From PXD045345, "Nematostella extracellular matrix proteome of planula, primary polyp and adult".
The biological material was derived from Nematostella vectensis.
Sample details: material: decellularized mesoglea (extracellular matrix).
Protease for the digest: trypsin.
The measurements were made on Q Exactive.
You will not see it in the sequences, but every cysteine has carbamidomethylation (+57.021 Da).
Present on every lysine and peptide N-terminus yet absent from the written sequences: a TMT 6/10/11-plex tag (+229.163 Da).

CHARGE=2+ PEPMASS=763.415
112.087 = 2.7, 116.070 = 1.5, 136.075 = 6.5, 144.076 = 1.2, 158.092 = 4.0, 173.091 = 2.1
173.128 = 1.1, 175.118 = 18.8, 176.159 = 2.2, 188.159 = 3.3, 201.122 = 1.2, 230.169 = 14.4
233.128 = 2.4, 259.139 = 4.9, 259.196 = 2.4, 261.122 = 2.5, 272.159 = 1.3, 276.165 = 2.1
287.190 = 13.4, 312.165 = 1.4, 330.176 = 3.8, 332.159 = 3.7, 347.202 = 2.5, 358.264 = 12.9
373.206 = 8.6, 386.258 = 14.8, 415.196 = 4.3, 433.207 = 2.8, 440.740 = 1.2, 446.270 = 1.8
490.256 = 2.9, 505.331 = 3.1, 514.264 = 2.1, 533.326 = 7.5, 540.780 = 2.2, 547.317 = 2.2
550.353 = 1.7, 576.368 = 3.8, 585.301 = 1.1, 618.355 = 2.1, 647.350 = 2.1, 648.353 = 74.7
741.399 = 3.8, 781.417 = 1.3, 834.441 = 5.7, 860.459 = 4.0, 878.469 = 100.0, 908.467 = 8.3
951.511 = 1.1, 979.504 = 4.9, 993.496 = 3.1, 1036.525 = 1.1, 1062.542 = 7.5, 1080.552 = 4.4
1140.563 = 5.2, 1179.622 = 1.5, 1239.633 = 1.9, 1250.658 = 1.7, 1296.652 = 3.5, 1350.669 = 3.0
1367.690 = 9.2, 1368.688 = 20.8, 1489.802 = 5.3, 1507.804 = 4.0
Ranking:
* GVFDPYATVATR [high]
Mods: only the fixed ones
Calculated monoisotopic mass: 1524.8139 Da
Share of listed intensity explained: 81%
Stretches of unproven order: none
Peak identities: Imm-R-NH3 112.087 | Imm-Y 136.075 | y1-NH3 158.092 | internal AT 173.091 | internal TV-CO 173.128 | y1 175.118 | internal TV 201.122 | whole tag 230.169 | internal PY-CO 233.128 | y2-NH3 259.139 | a1 259.196 | internal PY 261.122 | internal ATV 272.159 | y2 276.165 | b1 287.190 | y3-NH3 330.176 | internal PYA 332.159 | y3 347.202 | a2 358.264 | internal TVAT 373.206 | b2 386.258 | internal PYAT 433.207 | y4 446.270 | a3 505.331 | b3 533.326 | y5 547.317 | y6 618.355 | b4 648.353 | y7 781.417 | y8-H2O 860.459 | y8 878.469 | b6 908.467 | a7 951.511 | b7 979.504 | y9 993.496 | b8-H2O 1062.542 | b8 1080.552 | y10 1140.563 | b9 1179.622 | y11 1239.633 | b10 1250.658